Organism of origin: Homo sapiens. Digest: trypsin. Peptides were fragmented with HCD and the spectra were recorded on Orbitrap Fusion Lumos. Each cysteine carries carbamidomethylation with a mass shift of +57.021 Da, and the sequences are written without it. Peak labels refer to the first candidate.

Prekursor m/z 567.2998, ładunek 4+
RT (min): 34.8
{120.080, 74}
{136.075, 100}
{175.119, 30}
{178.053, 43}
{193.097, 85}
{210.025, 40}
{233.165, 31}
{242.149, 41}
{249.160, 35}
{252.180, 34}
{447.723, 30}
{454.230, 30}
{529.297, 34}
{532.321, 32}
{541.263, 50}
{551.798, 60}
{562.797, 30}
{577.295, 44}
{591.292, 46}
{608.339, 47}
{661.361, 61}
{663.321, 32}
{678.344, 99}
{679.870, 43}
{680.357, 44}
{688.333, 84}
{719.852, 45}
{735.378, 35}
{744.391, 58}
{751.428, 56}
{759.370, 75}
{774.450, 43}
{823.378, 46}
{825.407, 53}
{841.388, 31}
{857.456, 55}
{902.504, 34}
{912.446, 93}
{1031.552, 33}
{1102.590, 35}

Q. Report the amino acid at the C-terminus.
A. R (arginine).

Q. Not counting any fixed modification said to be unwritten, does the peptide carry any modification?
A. Yes, methylation on E9.

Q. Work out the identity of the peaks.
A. y1 at 175.119 | y4 at 532.321 | y5 at 661.361 | y6 at 774.450 | y7 at 902.504 | y8 at 1031.552 | y9 at 1102.590 | y9++ at 551.798 | y10++ at 608.339 | y11++ at 679.870 | y12++ at 744.391 | y12-H2O++ at 735.378 | b2-H2O++ at 120.080 | b6-NH3 at 663.321 | precursor-H2O++++ at 562.797

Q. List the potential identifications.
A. QKHSQAVEE[Methyl]LAEQLEQTKR
Probability correct: 0.85
Not ruled out: QKHSQAVE[Methyl]ELAEQLEQTKR (0.05)

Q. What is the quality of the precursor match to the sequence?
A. Theory gives m/z 567.3001; the error is then -0.5 ppm.

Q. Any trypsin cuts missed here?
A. The missed-cleavage count is 2, with no cut after K2 and K18.

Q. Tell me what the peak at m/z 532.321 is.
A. That's y4 at m/z 532.321, in other words the last 4 residues (QTKR), charge 1+.

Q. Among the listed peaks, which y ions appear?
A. y1, y4, y5, y6, y7, y8, y9, y10, y11 and y12.